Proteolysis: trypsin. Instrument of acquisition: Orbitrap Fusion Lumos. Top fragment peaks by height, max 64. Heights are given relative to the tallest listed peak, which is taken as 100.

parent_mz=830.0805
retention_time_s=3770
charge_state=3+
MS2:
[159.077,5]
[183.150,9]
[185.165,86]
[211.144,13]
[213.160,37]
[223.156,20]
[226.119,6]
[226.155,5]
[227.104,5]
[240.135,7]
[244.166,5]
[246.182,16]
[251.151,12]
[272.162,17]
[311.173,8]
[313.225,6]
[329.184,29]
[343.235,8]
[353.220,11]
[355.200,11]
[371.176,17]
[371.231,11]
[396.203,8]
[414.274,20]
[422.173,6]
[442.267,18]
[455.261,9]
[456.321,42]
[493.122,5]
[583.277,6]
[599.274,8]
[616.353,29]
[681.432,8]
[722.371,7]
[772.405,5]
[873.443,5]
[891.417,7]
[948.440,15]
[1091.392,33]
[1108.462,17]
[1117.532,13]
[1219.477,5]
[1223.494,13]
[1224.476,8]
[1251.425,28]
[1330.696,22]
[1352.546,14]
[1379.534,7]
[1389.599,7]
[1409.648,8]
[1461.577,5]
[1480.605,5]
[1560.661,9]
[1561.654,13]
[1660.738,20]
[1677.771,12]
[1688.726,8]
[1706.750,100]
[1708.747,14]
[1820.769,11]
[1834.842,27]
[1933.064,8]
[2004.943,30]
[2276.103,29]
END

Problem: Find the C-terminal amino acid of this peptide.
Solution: The residue is lysine (K).

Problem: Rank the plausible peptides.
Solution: {"LVTGIGIKPEKEDC[Carbamidomethyl]GC[Carbamidomethyl]DC[Carbamidomethyl]PLVK": "almost certain, 99%"}

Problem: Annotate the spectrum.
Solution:
y2	246.18
y4	456.32
y5	616.35
y7	891.42
y8	948.44
y9	1108.46
y10	1223.49
y11	1352.55
y12	1480.61
y14	1706.75
y15	1834.84
y17	2004.94
y20	2276.10
b2	213.16
b4	371.23
y14-H2O	1688.73
b4-H2O	353.22
a2	185.17
a4	343.24
internal-TG	159.08
internal-PL-CO	183.15
internal-PL	211.14
internal-KP	226.16
internal-PE	227.10
internal-TGI	272.16
internal-TGIG	329.18
internal-KPE	355.20
internal-C[Carbamidomethyl]PL	371.18
internal-DC[Carbamidomethyl]GC[Carbamidomethyl]	493.12
internal-PEKED	599.27

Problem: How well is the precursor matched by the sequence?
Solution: Taking 830.0797 as the calculated m/z, the error equals +1.0 ppm.

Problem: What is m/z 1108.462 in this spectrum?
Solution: The peak at m/z 1108.462 is the ion y9, which here means the last 9 residues (CGCDCPLVK), charge 1+.

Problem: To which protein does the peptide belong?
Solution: Uncharacterized protein (g.33660, A0A1B6GWR2, Cuerna arida), residues 279 to 300.

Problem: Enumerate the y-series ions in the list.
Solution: y2, y4, y5, y7, y8, y9, y10, y11, y12, y14, y15, y17 and y20.